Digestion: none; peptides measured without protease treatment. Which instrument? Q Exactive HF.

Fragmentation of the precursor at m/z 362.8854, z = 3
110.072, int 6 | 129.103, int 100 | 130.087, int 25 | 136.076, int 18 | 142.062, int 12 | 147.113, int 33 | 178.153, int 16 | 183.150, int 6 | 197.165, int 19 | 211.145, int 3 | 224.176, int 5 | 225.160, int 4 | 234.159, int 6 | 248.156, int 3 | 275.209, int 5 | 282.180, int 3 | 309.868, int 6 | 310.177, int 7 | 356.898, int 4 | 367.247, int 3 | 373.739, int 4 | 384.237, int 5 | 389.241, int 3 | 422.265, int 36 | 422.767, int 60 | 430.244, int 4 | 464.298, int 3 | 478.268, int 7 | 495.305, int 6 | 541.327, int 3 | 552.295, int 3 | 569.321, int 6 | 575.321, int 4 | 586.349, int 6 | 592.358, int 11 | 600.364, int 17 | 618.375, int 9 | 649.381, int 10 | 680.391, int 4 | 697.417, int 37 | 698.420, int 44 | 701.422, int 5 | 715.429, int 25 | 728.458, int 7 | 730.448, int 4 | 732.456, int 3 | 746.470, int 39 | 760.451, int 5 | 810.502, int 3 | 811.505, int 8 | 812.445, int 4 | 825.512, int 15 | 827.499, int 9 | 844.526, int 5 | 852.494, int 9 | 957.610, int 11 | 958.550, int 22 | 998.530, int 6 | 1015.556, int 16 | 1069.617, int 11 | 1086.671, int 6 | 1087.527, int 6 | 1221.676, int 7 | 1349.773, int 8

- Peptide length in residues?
  9 amino acid residues.

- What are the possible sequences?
  1. KVRQPPAYK (confidence 0.99)

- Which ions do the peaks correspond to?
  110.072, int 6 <unassigned> | 129.103, int 100 <y1-H2O> | 130.087, int 25 <y1-NH3> | 136.076, int 18 <immonium Y> | 142.062, int 12 <unassigned> | 147.113, int 33 <y1> | 178.153, int 16 <unassigned> | 183.150, int 6 <unassigned> | 197.165, int 19 <unassigned> | 211.145, int 3 <b2-NH3> | 224.176, int 5 <unassigned> | 225.160, int 4 <unassigned> | 234.159, int 6 <unassigned> | 248.156, int 3 <b4-NH3 2+> | 275.209, int 5 <unassigned> | 282.180, int 3 <unassigned> | 309.868, int 6 <unassigned> | 310.177, int 7 <y2> | 356.898, int 4 <unassigned> | 367.247, int 3 <b3-NH3> | 373.739, int 4 <unassigned> | 384.237, int 5 <unassigned> | 389.241, int 3 <b7 2+> | 422.265, int 36 <unassigned> | 422.767, int 60 <unassigned> | 430.244, int 4 <y7 2+> | 464.298, int 3 <unassigned> | 478.268, int 7 <y4> | 495.305, int 6 <b4-NH3> | 541.327, int 3 <unassigned> | 552.295, int 3 <unassigned> | 569.321, int 6 <unassigned> | 575.321, int 4 <y5> | 586.349, int 6 <unassigned> | 592.358, int 11 <b5-NH3> | 600.364, int 17 <unassigned> | 618.375, int 9 <unassigned> | 649.381, int 10 <unassigned> | 680.391, int 4 <unassigned> | 697.417, int 37 <unassigned> | 698.420, int 44 <unassigned> | 701.422, int 5 <unassigned> | 715.429, int 25 <unassigned> | 728.458, int 7 <unassigned> | 730.448, int 4 <unassigned> | 732.456, int 3 <unassigned> | 746.470, int 39 <unassigned> | 760.451, int 5 <b7-NH3> | 810.502, int 3 <unassigned> | 811.505, int 8 <unassigned> | 812.445, int 4 <unassigned> | 825.512, int 15 <unassigned> | 827.499, int 9 <unassigned> | 844.526, int 5 <unassigned> | 852.494, int 9 <unassigned> | 957.610, int 11 <unassigned> | 958.550, int 22 <y8> | 998.530, int 6 <unassigned> | 1015.556, int 16 <unassigned> | 1069.617, int 11 <unassigned> | 1086.671, int 6 <unassigned> | 1087.527, int 6 <unassigned> | 1221.676, int 7 <unassigned> | 1349.773, int 8 <unassigned>

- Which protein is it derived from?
  SCL-interrupting locus protein (STIL, Q15468), residues 504 to 512.

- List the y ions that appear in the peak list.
  y1, y2, y4, y5, y7 and y8.

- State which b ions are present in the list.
  b7.